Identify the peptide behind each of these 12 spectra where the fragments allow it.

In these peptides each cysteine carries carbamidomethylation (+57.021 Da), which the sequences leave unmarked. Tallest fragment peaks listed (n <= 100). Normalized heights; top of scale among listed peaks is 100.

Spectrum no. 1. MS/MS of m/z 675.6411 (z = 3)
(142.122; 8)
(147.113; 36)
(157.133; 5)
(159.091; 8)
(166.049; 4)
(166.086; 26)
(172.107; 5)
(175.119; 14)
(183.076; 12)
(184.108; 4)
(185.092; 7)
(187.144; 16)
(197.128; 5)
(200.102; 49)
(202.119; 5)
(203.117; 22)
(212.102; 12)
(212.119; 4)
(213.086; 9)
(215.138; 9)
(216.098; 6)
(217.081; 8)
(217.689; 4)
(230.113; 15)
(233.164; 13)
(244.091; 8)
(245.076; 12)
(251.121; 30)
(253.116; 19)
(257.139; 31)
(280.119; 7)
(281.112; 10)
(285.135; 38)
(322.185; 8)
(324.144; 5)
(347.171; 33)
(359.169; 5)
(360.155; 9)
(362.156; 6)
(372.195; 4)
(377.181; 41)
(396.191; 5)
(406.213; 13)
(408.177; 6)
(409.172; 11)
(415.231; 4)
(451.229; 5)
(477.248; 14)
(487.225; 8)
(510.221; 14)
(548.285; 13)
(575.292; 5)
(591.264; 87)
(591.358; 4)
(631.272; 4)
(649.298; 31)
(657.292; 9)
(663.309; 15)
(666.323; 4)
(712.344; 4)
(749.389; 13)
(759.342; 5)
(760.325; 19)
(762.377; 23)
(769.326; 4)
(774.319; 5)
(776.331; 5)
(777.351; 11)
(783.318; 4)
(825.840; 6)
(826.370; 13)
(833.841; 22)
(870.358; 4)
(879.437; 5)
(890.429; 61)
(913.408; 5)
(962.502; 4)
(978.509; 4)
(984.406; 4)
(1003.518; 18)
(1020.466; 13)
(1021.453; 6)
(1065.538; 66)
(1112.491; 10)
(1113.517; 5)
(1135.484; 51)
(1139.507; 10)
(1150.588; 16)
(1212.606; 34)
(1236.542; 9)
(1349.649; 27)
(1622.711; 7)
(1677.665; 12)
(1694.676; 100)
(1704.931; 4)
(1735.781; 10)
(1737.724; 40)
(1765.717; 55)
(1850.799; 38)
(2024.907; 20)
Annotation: no ion series assigned
Assignment: unassigned

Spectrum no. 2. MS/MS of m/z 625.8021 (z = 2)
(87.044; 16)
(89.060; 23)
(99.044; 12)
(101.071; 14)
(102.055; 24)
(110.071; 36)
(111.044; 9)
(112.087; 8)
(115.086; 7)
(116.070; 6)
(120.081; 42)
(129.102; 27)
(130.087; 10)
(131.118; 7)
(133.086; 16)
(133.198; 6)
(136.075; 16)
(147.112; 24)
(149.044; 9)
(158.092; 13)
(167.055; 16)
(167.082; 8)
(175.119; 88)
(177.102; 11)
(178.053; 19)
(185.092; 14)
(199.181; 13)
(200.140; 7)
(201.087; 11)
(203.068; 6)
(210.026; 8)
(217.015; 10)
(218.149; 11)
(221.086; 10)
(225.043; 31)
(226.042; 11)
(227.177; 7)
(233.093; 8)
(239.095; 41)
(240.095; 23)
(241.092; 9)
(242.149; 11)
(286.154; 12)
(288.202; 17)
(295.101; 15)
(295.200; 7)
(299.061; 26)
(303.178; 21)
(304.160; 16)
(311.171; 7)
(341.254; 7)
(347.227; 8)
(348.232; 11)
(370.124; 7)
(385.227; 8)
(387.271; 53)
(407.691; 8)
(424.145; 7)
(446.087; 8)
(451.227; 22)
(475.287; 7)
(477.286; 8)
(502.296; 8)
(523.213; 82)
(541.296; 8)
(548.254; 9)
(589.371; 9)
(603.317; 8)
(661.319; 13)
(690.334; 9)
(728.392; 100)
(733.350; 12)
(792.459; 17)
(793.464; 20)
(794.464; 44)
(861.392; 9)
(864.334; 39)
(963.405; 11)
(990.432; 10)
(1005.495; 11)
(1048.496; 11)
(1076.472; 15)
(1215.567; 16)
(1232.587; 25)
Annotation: 175.12 -> y_1 +R; 288.20 -> y_2 +I; 387.27 -> y_3 +V; 502.30 -> y_4 +D; 728.39 -> y_6 +PE; 523.21 -> b_5; 864.33 -> b_8 +PED; 963.41 -> b_9 +V; 1076.47 -> b_10 +I; 158.09 -> y_1-NH3; 200.14 -> a_2; 1048.50 -> a_10; 102.06 -> imm. E; 112.09 -> imm. R-NH3
Assignment: LNGTDPEDVIR with a sodium ion in place of a proton (+21.982 Da); the site is not settled (highly likely, 90%)

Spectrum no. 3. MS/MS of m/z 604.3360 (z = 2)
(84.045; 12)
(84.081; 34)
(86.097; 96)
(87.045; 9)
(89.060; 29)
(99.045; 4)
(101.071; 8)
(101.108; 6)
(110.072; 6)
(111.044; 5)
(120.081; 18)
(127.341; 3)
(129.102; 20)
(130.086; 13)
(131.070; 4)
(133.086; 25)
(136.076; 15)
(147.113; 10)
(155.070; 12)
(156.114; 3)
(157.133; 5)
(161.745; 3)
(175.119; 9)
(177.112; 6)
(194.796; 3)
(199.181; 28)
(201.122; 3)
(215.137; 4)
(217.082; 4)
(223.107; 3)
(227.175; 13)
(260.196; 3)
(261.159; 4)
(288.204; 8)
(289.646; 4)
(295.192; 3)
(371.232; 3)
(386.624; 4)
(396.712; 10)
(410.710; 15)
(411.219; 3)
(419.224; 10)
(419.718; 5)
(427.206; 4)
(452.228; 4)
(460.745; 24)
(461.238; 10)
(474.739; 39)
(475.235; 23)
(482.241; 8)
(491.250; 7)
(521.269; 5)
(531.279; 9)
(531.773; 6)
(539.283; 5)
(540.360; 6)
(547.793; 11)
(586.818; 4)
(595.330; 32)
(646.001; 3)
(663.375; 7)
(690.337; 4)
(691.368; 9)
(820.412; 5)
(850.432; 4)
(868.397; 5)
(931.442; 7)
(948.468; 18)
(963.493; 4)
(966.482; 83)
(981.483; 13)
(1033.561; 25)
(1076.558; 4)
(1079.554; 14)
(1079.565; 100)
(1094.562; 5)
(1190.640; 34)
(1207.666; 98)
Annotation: 147.11 -> y_1 +K; 260.20 -> y_2 +L; 868.40 -> y_7; 981.48 -> y_8 +L; 491.25 -> y_8(2+); 547.79 -> y_9(2+) +L; 227.18 -> b_2 +IL; 691.37 -> b_6; 820.41 -> b_7 +E; 948.47 -> b_8 +Q; 129.10 -> y_1-H2O; 130.09 -> y_1-NH3; 371.23 -> y_3-NH3; 482.24 -> y_8-H2O(2+); 1076.56 -> y_9-H2O; 539.28 -> y_9-NH3(2+); 931.44 -> b_8-NH3; 199.18 -> a_2; 663.38 -> a_6; 595.33 -> p-H2O(2+); 84.05 -> imm. E-H2O; 84.08 -> imm. K-NH3; 86.10 -> imm. L/I; 101.07 -> imm. Q; 101.11 -> imm. K
Assignment: ILLAELEQLK with a calcium ion in place of two protons (+37.947 Da) (unlocalised) (more likely than not, 75%)

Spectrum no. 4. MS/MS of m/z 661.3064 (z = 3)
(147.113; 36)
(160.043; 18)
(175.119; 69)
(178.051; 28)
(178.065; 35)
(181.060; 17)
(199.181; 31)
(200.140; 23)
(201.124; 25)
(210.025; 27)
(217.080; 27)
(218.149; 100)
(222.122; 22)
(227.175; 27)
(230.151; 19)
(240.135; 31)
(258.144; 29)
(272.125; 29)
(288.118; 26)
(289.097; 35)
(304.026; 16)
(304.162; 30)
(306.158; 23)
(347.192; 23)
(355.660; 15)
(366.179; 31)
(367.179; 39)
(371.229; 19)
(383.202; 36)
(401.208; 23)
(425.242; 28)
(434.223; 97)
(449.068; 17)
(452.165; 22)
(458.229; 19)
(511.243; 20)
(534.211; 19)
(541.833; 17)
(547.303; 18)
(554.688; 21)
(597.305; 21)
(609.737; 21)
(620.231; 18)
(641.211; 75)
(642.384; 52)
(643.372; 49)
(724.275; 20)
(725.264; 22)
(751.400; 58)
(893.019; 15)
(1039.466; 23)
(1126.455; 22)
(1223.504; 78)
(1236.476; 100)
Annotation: 175.12 -> y_1 +R; 306.16 -> y_2 +M; 724.28 -> y_5 +CEE; 1126.46 -> y_9; 1223.50 -> y_10 +P; 258.14 -> b_2 +EK; 458.23 -> b_4 +AE; 240.14 -> b_2-H2O; 511.24 -> b_5-H2O; 230.15 -> a_2
Assignment: EKAEATKPSSEVCEEMR via the M+1 peak (highly likely, 90%)

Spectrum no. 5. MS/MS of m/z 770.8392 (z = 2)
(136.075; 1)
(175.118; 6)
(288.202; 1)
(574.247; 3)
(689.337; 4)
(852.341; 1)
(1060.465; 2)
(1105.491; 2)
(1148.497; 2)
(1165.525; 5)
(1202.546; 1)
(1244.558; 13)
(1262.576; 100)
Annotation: 175.12 -> y_1 +R; 689.34 -> y_7; 1165.53 -> y_11; 1262.58 -> y_12 +P; 852.34 -> b_7; 1148.50 -> y_11-NH3; 1244.56 -> y_12-H2O; 574.25 -> internal-PPLE(na)D; 136.08 -> imm. Y
Assignment: YDPPLEDGAMPSAR + a sodium ion in place of a proton (+21.982 Da) (site open) (about even, 40%)

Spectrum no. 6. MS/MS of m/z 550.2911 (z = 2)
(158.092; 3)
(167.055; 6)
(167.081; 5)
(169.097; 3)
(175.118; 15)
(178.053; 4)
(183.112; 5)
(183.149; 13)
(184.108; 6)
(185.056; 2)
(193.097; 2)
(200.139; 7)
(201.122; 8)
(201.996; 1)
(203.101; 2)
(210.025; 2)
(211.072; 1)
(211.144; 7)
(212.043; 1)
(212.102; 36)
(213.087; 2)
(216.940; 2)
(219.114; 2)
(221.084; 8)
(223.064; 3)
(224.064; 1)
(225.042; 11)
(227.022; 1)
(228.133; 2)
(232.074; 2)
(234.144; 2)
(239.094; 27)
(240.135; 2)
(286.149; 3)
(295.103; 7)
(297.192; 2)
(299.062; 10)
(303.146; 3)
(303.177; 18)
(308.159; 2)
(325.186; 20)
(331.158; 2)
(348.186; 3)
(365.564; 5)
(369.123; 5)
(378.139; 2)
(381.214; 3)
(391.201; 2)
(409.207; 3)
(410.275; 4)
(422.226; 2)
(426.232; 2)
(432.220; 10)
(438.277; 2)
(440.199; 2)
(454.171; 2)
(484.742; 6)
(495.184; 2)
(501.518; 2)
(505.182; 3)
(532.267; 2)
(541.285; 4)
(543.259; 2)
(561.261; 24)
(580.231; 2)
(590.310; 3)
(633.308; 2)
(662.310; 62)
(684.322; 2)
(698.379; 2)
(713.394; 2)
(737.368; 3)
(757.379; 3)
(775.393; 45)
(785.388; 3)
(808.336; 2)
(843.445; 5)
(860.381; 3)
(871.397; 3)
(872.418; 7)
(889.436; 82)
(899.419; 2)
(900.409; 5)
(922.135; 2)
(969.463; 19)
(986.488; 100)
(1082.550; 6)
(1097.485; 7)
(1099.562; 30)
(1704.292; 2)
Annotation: 175.12 -> y_1 +R; 303.18 -> y_2 +Q; 432.22 -> y_3 +E; 561.26 -> y_4 +E; 662.31 -> y_5 +T; 775.39 -> y_6 +L; 889.44 -> y_7 +N; 986.49 -> y_8 +P; 211.14 -> b_2 +LP; 325.19 -> b_3 +N; 158.09 -> y_1-NH3; 286.15 -> y_2-NH3; 757.38 -> y_6-H2O; 969.46 -> y_8-NH3; 484.74 -> y_8-H2O(2+); 308.16 -> b_3-NH3; 183.15 -> a_2; 297.19 -> a_3; 541.29 -> p-H2O(2+); 184.11 -> internal-PN-CO; 200.14 -> internal-NL-CO; 212.10 -> internal-PN; 228.13 -> internal-NL; 426.23 -> internal-PNLT; 684.32 -> internal-PNLTEE
Assignment: LPNLTEEQR (almost certain, 99%)

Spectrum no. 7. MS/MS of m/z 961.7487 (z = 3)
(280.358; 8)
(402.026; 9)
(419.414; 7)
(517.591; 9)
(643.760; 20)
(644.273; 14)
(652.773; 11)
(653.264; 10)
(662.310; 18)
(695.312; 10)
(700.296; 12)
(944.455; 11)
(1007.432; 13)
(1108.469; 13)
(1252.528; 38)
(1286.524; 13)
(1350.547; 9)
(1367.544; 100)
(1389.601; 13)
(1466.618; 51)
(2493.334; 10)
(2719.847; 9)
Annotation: 662.31 -> y_5; 1007.43 -> y_8 +TED; 1108.47 -> y_9 +T; 1252.53 -> y_11 +GS; 1367.54 -> y_12 +N(deam); 1466.62 -> y_13 +V; 652.77 -> b_11(2+); 1350.55 -> y_12-NH3; 1286.52 -> b_11-H2O; 643.76 -> b_11-H2O(2+); 700.30 -> b_12-H2O(2+)
Assignment: KREDDEEEEGSIVN(deam)GSTTEDEEQTR (highly likely, 90%)

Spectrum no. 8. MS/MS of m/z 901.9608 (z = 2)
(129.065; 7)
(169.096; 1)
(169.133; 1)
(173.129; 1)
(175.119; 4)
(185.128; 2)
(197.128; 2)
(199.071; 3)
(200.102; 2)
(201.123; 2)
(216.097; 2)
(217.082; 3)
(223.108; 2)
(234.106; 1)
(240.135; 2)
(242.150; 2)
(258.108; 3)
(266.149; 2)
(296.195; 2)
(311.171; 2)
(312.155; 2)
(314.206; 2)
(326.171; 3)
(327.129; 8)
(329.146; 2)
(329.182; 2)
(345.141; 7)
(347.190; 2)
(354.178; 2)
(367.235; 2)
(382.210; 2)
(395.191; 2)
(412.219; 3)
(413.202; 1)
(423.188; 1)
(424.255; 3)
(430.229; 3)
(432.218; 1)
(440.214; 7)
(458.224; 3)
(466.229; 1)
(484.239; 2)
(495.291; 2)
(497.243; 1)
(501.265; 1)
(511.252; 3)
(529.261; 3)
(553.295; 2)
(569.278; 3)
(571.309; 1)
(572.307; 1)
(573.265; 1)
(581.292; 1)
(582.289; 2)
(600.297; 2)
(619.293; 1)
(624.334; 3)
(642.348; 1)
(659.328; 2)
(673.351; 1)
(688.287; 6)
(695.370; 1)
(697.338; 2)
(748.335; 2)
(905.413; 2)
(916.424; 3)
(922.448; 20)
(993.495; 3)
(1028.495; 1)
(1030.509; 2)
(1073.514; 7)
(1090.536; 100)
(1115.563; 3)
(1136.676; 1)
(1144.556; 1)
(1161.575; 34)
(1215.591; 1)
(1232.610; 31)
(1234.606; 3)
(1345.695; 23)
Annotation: 175.12 -> y_1 +R; 432.22 -> y_3 +QE; 569.28 -> y_4 +H; 697.34 -> y_5 +Q; 922.45 -> y_7 +PQ; 497.24 -> y_8(2+) +A; 1090.54 -> y_9 +P; 1161.58 -> y_10 +A; 581.29 -> y_10(2+); 1232.61 -> y_11 +A; 1345.70 -> y_12 +L; 673.35 -> y_12(2+); 129.07 -> b_2 +GA; 258.11 -> b_3 +E; 345.14 -> b_4 +S; 458.22 -> b_5 +I; 571.31 -> b_6 +L; 642.35 -> b_7 +A; 905.41 -> y_7-NH3; 1073.51 -> y_9-NH3; 1144.56 -> y_10-NH3; 1215.59 -> y_11-NH3; 327.13 -> b_4-H2O; 440.21 -> b_5-H2O; 553.30 -> b_6-H2O; 624.33 -> b_7-H2O; 695.37 -> b_8-H2O; 430.23 -> a_5; 169.10 -> internal-AP; 173.13 -> internal-SI-CO; 185.13 -> internal-LA; 199.07 -> internal-ES-H2O; 201.12 -> internal-SI; 217.08 -> internal-ES; 240.14 -> internal-AAP; 266.15 -> internal-PAP; 296.20 -> internal-SIL-H2O; 311.17 -> internal-AAPA; 314.21 -> internal-SIL; 354.18 -> internal-PQQ; 619.29 -> internal-PQQHQ; 659.33 -> internal-PAPQQH; 748.34 -> internal-PQQHQE
Assignment: GAESILAAPAPQQHQER (almost certain, 99%)

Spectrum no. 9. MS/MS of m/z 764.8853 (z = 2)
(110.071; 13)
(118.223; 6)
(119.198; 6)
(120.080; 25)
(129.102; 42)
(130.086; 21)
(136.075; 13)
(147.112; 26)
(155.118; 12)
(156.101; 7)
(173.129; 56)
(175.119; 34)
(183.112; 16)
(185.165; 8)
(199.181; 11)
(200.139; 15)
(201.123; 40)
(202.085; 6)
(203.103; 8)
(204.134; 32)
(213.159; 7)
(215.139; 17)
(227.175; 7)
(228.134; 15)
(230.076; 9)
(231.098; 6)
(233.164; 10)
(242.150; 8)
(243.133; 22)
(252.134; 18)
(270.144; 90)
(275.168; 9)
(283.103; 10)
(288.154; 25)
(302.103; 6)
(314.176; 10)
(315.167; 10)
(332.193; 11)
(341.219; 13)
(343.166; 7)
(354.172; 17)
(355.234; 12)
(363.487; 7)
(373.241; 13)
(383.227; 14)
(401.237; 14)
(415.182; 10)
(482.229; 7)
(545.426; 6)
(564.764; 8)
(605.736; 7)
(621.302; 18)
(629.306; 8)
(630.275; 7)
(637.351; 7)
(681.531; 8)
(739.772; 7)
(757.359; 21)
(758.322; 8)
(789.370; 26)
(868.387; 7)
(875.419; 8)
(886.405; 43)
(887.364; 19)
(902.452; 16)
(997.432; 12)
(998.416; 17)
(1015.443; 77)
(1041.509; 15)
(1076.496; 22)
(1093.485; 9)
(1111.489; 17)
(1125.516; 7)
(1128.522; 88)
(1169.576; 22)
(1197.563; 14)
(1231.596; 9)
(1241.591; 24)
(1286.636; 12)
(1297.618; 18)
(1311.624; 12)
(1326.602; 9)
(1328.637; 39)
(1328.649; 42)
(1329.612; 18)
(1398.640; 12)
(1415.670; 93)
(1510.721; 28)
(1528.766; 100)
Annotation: no ion series assigned
Assignment: unassigned

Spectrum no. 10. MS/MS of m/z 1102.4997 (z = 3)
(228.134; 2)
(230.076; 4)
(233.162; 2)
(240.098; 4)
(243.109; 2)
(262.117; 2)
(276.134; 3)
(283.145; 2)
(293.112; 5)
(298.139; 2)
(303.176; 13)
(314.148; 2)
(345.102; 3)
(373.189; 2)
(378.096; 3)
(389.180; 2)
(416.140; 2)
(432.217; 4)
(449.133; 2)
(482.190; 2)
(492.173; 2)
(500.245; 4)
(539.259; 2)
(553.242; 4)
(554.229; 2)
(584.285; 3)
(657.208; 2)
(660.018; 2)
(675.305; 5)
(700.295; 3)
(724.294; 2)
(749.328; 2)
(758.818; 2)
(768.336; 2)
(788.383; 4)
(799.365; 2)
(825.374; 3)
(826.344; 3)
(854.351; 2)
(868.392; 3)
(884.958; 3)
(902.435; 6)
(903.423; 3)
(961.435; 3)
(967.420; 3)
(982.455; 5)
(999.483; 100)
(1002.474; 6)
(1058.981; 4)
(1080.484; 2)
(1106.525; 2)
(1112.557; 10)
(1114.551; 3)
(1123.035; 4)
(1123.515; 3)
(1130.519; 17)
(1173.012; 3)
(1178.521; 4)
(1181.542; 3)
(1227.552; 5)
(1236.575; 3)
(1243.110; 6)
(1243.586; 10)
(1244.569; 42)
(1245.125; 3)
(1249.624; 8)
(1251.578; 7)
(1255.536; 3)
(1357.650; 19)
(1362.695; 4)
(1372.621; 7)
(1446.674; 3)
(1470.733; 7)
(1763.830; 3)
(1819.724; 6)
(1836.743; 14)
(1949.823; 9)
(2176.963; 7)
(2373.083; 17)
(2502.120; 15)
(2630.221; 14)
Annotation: 303.18 -> y_2 +QR; 432.22 -> y_3 +E; 675.31 -> y_5 +NE; 788.38 -> y_6 +L; 902.44 -> y_7 +N; 999.48 -> y_8 +P; 500.25 -> y_8(2+); 1130.52 -> y_9 +M; 1244.57 -> y_10 +N; 1357.65 -> y_11 +L; 1470.73 -> y_12 +I; 1058.98 -> y_17(2+); 1123.04 -> y_18(2+) +Q; 2373.08 -> y_19 +Q; 2502.12 -> y_20 +E; 1251.58 -> y_20(2+); 2630.22 -> y_21 +K; 1372.62 -> y_22(2+) +N; 982.46 -> y_8-NH3; 1227.55 -> y_10-NH3; 1178.52 -> y_19-NH3(2+); 228.13 -> internal-LN; 230.08 -> internal-DN; 243.11 -> internal-QN; 262.12 -> internal-NF; 314.15 -> internal-QNA
Assignment: ADNNFNKEQQNAFYEILNMPNLNEEQR, carrying a sodium ion in place of a proton (+21.982 Da) at an undetermined site (highly likely, 90%)

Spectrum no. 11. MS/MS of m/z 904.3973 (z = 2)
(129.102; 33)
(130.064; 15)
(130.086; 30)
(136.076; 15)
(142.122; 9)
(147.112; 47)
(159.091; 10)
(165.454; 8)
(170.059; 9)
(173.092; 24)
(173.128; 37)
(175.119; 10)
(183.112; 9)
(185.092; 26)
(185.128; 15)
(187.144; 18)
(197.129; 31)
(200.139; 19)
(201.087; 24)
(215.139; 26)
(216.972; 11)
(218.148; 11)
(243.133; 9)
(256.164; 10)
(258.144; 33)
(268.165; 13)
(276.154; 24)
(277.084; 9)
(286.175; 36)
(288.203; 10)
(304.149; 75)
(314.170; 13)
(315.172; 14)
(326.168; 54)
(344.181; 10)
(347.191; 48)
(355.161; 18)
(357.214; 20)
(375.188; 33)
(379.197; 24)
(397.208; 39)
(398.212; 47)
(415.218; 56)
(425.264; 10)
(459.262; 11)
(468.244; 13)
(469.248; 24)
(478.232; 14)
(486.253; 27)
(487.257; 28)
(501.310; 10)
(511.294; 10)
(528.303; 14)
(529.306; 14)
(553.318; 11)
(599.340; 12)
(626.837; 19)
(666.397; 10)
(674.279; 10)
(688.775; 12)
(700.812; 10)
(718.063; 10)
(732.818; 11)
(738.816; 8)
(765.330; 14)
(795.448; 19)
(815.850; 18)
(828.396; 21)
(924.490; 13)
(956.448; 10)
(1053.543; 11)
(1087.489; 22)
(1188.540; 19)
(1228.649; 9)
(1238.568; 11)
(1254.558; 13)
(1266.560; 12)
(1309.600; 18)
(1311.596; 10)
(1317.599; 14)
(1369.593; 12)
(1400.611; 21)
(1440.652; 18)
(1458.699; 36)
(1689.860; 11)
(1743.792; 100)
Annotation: no ion series assigned
Assignment: no reliable match

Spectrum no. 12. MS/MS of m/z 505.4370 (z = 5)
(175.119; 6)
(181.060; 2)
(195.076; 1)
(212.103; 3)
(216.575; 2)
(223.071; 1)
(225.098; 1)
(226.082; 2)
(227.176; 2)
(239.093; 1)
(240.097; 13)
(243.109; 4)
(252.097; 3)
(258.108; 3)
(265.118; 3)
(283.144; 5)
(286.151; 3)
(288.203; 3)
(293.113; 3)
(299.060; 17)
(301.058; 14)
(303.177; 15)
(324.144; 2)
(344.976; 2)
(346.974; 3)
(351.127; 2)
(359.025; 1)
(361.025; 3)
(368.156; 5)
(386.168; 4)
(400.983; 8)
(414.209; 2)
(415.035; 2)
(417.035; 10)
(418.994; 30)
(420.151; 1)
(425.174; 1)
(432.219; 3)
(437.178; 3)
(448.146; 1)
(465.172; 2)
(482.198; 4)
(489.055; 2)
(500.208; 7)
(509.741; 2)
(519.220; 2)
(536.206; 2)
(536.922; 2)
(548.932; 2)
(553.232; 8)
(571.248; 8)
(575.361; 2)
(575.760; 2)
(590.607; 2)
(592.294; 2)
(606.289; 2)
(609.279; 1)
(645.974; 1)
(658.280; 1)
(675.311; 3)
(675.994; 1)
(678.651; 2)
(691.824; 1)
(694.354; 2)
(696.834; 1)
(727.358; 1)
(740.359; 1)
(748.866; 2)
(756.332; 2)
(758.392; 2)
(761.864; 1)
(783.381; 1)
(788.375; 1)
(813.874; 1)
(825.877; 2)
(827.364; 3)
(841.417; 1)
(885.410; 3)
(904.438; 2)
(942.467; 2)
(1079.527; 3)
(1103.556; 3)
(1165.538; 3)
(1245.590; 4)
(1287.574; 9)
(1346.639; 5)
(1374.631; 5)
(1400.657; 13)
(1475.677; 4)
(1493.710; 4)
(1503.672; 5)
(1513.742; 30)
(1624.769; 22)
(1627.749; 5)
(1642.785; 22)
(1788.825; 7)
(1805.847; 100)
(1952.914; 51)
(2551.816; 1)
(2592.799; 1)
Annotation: no ion series assigned
Assignment: unknown

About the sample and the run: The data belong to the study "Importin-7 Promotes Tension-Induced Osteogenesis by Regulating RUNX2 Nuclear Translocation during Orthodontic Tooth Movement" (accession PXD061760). Organism of origin: Rattus norvegicus. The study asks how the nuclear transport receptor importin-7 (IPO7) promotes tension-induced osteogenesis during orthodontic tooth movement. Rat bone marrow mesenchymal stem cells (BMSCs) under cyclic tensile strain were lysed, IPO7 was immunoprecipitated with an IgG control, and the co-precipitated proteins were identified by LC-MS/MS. The peptides result from digestion with trypsin. The data come from Q Exactive. The software merged each recognised isotope cluster into one peak at charge 1.